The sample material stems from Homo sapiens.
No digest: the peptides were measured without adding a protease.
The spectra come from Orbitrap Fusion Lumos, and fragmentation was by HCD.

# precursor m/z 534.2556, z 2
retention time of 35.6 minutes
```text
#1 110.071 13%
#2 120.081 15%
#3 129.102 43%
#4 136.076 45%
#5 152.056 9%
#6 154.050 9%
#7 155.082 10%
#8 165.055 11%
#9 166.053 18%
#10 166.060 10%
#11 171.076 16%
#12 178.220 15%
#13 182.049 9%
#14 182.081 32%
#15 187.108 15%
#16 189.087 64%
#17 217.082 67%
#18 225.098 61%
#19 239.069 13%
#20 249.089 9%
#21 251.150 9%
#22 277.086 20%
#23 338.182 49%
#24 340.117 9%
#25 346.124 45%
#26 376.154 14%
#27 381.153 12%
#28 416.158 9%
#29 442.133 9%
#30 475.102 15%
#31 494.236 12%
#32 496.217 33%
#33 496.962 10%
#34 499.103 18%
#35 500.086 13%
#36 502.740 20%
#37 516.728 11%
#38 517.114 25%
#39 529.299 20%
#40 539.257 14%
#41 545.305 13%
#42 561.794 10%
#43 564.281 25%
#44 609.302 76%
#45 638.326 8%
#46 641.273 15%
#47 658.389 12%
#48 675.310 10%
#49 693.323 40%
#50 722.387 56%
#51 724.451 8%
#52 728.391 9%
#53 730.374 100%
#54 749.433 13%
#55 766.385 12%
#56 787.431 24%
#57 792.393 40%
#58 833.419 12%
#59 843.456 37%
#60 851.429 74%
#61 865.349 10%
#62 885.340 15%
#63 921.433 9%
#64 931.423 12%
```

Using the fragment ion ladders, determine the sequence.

The neutral mass calculated from the precursor m/z 534.2556 and charge 2+ is 1066.497 Da.

y ladder as read from the C-terminus, with water plus a proton (19.018) as the base:
y1 166.053: +147.035 = M(+15.99)
y3 340.117: +174.064 = a mass that would fit A + C, or S + S
y4 496.217: +156.100 = R
y5 609.302: +113.085 = L/I
y6 722.387: +113.085 = L/I
y7 851.429: +129.042 = E
The whole peptide (MH+) lies 216.07 above the last y ion, matching a mass that would fit C + L/I, or D + T, or E + S

The b ladder begins at 1.007 (a proton) and is read from the N-terminus:
b2 217.082: +216.075 = a mass that would fit C + L/I, or D + T, or E + S
b3 346.124: +129.042 = E
b 728.391: +382.267 = residues left unassigned
Delta mass, final b ion to full peptide (MH+ minus water): 321.10 = residues left unassigned

Partial sequence: <gap 216.075>ELLR<gap 174.064>M(ox). L = Leu or Ile.

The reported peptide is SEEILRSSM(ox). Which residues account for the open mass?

SE accounts for the 216.075 gap (calc. 216.075).
SS accounts for the 174.064 gap (calc. 174.064).
Peptide mass: 1066.496 Da (calculated).

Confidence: 99%
Identified fragments:
- 609.30: y_5
- 851.43: y_7
- 217.08: b_2
- 189.09: a_2
- 722.39: y_6
- 346.12: b_3
- 496.22: y_4
- 787.43: y_7-CH4SO
- 166.05: y_1
- 545.31: y_5-CH4SO
- 658.39: y_6-CH4SO
- 833.42: y_7-H2O
- 728.39: b_6
- 340.12: y_3
Probably co-isolated: NEHLM(ox)EDY, charge 2, m/z 533.71; its peaks: y_1 182.08, b_3 381.15, b_4 494.24, b_5 641.27, b_7 885.34